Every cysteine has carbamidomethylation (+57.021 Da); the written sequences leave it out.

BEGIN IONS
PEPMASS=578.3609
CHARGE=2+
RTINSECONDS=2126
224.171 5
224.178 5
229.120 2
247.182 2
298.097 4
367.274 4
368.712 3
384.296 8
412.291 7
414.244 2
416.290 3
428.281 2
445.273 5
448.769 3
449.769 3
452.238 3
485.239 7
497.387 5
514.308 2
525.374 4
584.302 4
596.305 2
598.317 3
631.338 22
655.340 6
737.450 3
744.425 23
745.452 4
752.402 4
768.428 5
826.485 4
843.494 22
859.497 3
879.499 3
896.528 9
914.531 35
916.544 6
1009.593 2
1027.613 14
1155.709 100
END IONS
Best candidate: KIAVIGENAIK (very strong)
Mods: none | Formula: C52H94N14O15 | Matched intensity: 75% | Bonds covered: 8 of 10
Fragment matches:
| m/z | ion |
|---|---|
| 445.27 | y4+ |
| 631.34 | y6+ +GE |
| 744.43 | y7+ +I |
| 843.49 | y8+ +V |
| 914.53 | y9+ +A |
| 1027.61 | y10+ +I |
| 514.31 | y10++ |
| 412.29 | b4+ |
| 525.37 | b5+ +I |
| 896.53 | b9+ |
| 448.77 | b9++ |
| 1009.59 | b10+ +I |
| 224.18 | b2-H2O+ |
| 879.50 | b9-NH3+ |
| 384.30 | a4+ |
| 1155.71 | prec+ |

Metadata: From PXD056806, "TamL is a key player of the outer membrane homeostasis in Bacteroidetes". The material is from Flavobacterium johnsoniae. Recorded for this sample: medium: CYE medium. The sample was digested using trypsin. MS used: timsTOF Pro.